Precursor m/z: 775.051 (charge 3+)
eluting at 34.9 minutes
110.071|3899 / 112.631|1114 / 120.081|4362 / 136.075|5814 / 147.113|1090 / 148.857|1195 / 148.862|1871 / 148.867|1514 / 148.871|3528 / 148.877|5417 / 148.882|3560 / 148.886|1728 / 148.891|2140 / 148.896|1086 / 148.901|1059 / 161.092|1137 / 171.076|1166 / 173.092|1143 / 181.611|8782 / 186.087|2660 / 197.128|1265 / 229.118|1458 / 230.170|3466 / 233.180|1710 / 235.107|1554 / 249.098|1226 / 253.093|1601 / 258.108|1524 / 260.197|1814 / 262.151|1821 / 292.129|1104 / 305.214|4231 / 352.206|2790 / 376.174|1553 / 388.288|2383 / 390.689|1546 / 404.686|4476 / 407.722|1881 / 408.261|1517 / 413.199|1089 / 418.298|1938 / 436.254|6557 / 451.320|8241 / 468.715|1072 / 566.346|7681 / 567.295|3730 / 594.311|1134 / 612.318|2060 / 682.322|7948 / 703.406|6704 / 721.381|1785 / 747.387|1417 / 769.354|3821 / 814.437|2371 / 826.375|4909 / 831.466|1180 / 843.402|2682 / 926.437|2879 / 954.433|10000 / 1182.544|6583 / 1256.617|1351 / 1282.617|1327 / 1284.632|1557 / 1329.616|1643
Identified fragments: 451.32 (y1 +K[TMTpro]), 566.35 (y2 +D), 703.41 (y3 +H), 352.21 (y3(2+)), 831.47 (y4 +Q), 1256.62 (y7 +DFY), 436.25 (b1 +[TMTpro]-M), 567.30 (b2 +M), 682.32 (b3 +D), 769.35 (b4 +S), 826.38 (b5 +G), 954.43 (b6 +Q), 1182.54 (b8 +ID), 1329.62 (b9 +F), 814.44 (y4-NH3), 407.72 (y4-NH3(2+)), 408.26 (a1), 926.44 (a6), 186.09 (int GQ), 229.12 (int ID), 253.09 (int HD), 292.13 (int YQ), 110.07 (imm(H)), 120.08 (imm(F)), 136.08 (imm(Y)), 305.21 (whole tag)
Top candidate: [TMTpro]-MMDSGQIDFYQHDK[TMTpro]
Conf.: near certain, 99%
Modifications: a TMTpro tag on the N-terminus and a TMTpro tag on K14
Theoretical neutral mass: 2322.1270 Da
Backbone bonds with an ion: 13 of 13
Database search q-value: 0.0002
Protein match: Glucocorticoid modulatory element-binding protein 1 (GMEB1, Q9Y692)
Location: 159-172
Organism: Homo sapiens
Observed mass: 2322.131 Da

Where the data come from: Biological source: Homo sapiens. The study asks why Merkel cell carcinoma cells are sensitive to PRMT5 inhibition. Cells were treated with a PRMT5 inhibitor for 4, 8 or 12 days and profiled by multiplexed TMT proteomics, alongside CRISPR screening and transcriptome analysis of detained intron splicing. Experimental condition: material: Merkel cell carcinoma cells. The protease used was trypsin. Note that the data were acquired on Orbitrap Eclipse with HCD fragmentation.